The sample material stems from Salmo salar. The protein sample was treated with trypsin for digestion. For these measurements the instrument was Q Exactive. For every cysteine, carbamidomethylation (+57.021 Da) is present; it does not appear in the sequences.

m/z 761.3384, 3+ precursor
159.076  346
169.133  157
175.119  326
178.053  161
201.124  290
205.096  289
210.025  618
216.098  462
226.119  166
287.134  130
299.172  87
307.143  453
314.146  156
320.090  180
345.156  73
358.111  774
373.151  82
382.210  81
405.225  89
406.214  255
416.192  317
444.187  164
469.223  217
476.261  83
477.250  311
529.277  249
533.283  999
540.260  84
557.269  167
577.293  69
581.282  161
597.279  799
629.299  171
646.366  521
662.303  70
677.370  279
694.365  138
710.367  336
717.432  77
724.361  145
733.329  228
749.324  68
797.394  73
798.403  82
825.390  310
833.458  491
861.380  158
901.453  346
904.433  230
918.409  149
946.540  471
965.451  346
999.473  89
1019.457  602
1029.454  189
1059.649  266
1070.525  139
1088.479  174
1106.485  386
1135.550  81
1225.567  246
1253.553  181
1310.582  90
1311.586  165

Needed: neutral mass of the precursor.
2280.993 Da, i.e. (m/z − 1.00728) × 3.

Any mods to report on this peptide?
Yes. Present: oxidation on M15 and oxidation on M21.

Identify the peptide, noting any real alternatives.
TGGAADRFGADSFGM[Oxidation]DLGAFM[Oxidation]R (confidence 99%)

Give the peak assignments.
175.119: y1, 469.223: y3, 540.260: y4, 597.279: y5, 710.367: y6, 825.390: y7, 1029.454: y9, 159.076: b2, 216.098: b3, 287.134: b4, 629.299: b7, 904.433: b10, 1019.457: b11, 1106.485: b12, 1253.553: b13, 1310.582: b14, 405.225: y3-CH4SO, 476.261: y4-CH4SO, 533.283: y5-CH4SO, 646.366: y6-CH4SO, 965.451: y9-CH4SO, 1088.479: b12-H2O, 1225.567: a13, 320.090: internal-GM[Oxidation]D

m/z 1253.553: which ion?
The peak at m/z 1253.553 is assigned to b13, which represents the first 13 residues (TGGAADRFGADSF), charge 1+.